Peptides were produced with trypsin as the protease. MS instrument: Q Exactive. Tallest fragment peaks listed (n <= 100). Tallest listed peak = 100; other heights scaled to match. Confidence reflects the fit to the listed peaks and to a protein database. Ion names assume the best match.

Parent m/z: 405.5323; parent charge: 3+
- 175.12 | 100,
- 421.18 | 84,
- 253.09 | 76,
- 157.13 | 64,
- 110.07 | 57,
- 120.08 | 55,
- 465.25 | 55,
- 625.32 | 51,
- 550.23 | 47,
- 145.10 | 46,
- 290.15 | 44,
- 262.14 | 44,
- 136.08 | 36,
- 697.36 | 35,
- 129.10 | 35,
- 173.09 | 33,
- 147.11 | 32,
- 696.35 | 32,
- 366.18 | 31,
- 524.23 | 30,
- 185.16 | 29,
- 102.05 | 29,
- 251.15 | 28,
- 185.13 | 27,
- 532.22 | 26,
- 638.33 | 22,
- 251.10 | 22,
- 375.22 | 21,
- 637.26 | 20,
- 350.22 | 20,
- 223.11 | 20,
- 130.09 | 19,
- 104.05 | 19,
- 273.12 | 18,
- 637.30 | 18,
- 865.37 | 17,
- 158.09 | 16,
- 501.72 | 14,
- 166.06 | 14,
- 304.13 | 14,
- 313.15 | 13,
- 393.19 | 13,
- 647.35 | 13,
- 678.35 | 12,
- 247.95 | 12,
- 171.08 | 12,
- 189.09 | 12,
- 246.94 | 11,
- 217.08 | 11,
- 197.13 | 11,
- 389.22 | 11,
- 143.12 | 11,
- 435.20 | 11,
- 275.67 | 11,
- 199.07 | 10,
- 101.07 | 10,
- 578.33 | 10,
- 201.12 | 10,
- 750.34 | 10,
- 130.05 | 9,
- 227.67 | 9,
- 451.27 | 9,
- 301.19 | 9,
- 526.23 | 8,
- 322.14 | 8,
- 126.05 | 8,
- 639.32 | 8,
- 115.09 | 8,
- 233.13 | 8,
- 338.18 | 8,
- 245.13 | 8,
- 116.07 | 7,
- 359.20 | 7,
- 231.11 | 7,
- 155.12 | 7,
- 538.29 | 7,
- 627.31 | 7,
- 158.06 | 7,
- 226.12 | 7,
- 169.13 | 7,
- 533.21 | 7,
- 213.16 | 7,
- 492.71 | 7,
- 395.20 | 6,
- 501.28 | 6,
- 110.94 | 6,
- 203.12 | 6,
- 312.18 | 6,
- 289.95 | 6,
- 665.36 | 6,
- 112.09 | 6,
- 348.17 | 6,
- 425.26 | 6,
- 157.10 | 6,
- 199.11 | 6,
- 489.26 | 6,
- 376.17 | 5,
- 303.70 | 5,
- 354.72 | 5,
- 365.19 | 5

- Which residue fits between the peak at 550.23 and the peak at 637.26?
  A residue mass of 87.03, that of serine (S), matches the observed gap of 87.03.

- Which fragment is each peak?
  102.05 is imm(E), 104.05 is imm(M), 110.07 is imm(H), 112.09 is imm(R-NH3), 158.09 is y1-NH3, 175.12 is y1, 185.16 is a2, 213.16 is b2, 233.13 is b4²⁺, 273.12 is y2-NH3, 290.15 is y2, 350.22 is b3, 366.18 is int IHN(+0.98), 421.18 is y3, 465.25 is b4, 492.71 is y8-H2O²⁺, 501.72 is y8²⁺, 532.22 is y4-H2O, 550.23 is y4, 578.33 is b5, 637.26 is y5, 647.35 is b6-H2O, 665.36 is b6, 750.34 is y6, 865.37 is y7

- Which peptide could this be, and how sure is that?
  VIHN(+0.98)ISEMDR (confidence 99%)

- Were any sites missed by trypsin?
  No site was missed.

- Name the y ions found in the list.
  y1, y2, y3, y4, y5, y6, y7 and y8.